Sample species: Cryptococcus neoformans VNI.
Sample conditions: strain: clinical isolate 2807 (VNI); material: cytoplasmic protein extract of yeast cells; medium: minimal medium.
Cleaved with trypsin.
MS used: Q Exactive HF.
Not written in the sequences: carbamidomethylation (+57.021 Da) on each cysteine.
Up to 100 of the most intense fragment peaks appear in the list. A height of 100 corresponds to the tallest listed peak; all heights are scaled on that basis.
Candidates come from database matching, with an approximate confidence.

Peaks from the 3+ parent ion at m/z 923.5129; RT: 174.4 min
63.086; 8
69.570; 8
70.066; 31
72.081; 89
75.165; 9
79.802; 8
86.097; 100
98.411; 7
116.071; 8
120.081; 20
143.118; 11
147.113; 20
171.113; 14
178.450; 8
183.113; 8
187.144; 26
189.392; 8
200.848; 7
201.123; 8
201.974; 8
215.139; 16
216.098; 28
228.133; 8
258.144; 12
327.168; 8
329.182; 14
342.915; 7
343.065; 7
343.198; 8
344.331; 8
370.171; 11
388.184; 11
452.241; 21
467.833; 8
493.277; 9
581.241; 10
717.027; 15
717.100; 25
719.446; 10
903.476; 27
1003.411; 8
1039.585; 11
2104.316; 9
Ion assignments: 147.113: y1 +K, 903.476: y8, 452.241: y8 2+, 171.113: b2 +GI, 493.277: b6, 719.446: b8 +LL, 258.144: y2-NH3, 143.118: a2, 183.113: internal LS-H2O, 201.123: internal LS, 216.098: internal TN, 228.133: internal NI, 329.182: internal TNI, 70.066: P immonium, 72.081: V immonium, 86.097: L/I immonium, 120.081: F immonium
Rank 1: GIPPGALLSFVSELGVTNIPSTTEIQK - tentative